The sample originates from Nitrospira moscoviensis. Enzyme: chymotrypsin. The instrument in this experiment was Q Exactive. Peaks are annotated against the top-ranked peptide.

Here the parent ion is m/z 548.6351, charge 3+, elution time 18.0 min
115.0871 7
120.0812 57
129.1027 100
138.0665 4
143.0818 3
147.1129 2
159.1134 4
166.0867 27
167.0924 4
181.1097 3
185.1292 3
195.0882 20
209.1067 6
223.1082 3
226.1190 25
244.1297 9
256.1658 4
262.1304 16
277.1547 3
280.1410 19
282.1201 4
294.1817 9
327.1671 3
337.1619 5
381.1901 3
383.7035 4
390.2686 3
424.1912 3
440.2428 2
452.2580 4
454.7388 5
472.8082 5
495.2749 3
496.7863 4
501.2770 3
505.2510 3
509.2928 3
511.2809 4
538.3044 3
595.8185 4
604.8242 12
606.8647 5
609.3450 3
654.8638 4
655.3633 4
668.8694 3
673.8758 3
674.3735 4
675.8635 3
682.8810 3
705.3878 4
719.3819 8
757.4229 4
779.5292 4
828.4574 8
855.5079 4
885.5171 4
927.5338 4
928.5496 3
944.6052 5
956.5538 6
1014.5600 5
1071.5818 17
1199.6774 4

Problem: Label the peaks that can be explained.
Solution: [(120.08, "immonium F"), (166.09, "y1"), (226.12, "int. GSV-18"), (280.14, "b3"), (294.18, "y2"), (244.13, "int. GSV"), (115.09, "a2"), (454.74, "b10^2+"), (337.16, "b4"), (511.28, "b11^2+"), (674.37, "y13-17^2+"), (282.12, "int. HGS"), (501.28, "y14^3+"), (277.15, "y2-17"), (424.19, "b5"), (143.08, "b2"), (673.88, "y13-18^2+"), (675.86, "b14^2+"), (682.88, "y13^2+"), (505.25, "b6-18"), (609.35, "b13-18^2+"), (381.19, "int. HGSV")]

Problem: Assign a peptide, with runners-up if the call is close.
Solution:
1. AAHGSVASARIITDKF - 99%